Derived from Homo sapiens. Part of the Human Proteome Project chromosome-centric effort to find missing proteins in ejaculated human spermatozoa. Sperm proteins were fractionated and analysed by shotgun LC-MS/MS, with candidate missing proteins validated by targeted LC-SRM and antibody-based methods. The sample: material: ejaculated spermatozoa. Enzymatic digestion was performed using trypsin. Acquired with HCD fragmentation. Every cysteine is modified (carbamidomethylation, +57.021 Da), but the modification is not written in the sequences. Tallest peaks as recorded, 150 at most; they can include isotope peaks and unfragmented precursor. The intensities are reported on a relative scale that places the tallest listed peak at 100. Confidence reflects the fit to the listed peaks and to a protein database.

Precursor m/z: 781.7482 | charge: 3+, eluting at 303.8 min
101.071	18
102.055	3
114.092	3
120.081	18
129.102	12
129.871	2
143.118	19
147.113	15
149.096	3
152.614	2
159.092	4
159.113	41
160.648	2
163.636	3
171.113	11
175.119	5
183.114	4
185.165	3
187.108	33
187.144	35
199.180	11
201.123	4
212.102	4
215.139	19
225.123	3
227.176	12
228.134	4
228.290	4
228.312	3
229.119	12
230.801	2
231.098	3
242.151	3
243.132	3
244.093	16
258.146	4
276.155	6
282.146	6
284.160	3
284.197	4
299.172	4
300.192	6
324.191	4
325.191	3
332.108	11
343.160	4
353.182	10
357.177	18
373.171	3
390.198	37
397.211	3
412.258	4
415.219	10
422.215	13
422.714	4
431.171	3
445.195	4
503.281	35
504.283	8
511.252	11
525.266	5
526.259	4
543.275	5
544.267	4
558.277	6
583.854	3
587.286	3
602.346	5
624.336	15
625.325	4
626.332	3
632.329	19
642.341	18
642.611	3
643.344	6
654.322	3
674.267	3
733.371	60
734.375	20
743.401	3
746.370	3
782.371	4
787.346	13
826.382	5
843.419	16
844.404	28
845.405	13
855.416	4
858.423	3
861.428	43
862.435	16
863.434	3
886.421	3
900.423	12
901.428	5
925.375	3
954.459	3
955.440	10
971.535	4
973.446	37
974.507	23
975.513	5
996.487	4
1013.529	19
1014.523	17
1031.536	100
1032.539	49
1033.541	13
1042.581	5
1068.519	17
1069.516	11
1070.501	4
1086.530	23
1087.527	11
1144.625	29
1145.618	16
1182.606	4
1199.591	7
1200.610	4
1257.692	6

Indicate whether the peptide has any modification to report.
Negative.

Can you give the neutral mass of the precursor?
The value is 2342.223 Da, the product of (m/z − 1.00728) and 3.

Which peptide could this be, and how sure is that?
SVLDQVTDDILIGIQTEINEK - very strong, 99%

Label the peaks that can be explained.
147.11 y1
276.16 y2
390.20 y3
503.28 y4
632.33 y5
733.37 y6
861.43 y7
974.51 y8
1031.54 y9
1144.63 y10
1257.69 y11
187.11 b2
300.19 b3
415.22 b4
543.28 b5
642.34 b6
743.40 b7
858.42 b8
973.45 b9
1086.53 b10
129.10 y1-18
258.15 y2-18
373.17 y3-17
843.42 y7-18
844.40 y7-17
422.22 y7-18^2+
1013.53 y9-18
397.21 b4-18
525.27 b5-18
526.26 b5-17
624.34 b6-18
625.33 b6-17
955.44 b9-18
1068.52 b10-18
1182.61 b11-17
159.11 a2
143.12 internal IG-28
171.11 internal IG
183.11 internal VT-18
199.18 internal IL-28
201.12 internal VT
215.14 internal EI-28
225.12 internal EI-18
227.18 internal IL
228.13 internal QV
229.12 internal LD
231.10 internal TE
242.15 internal IQ
243.13 internal EI
244.09 internal DQ
284.20 internal LIG
299.17 internal GIQ
332.11 internal TDD
343.16 internal DQV
357.18 internal LDQ
412.26 internal IGIQ
445.20 internal TDDI
101.07 immonium Q
102.06 immonium E
422.71 y7-18^2+ M+1
504.28 y4 M+1
626.33 b6-17 M+1
643.34 b6 M+1
734.38 y6 M+1
845.41 y7-17 M+1
862.44 y7 M+1
863.43 y7 M+2
975.51 y8 M+1
1014.52 y9-18 M+1
1032.54 y9 M+1
1033.54 y9 M+2
1069.52 b10-18 M+1
1087.53 b10 M+1

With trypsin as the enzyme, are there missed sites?
Zero.